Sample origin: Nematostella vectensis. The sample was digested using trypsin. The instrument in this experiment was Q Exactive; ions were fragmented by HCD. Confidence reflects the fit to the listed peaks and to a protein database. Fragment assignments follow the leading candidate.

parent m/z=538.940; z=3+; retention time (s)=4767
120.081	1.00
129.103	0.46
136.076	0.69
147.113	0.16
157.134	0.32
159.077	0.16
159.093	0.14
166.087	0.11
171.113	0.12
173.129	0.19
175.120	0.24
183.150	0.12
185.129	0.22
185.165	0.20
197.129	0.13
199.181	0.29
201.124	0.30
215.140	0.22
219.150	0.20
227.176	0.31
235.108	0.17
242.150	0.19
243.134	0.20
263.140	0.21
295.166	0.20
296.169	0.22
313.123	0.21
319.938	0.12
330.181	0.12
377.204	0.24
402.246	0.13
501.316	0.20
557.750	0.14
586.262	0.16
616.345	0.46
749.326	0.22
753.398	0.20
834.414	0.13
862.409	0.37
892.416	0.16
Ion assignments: y1 +R 175.120; y3 +LN 402.246; y4 +V 501.316; y5 +D 616.345; y6 +H 753.398; y6^2 377.204; b5 586.262; b6 +Y 749.326; b7 +L 862.409; b9^2 +HD 557.750; a7 834.414; imm(Y) 136.076
Call: [Carbamyl]-GAREEYLHDVLNR - 60%
Precursor neutral mass: 1613.798 Da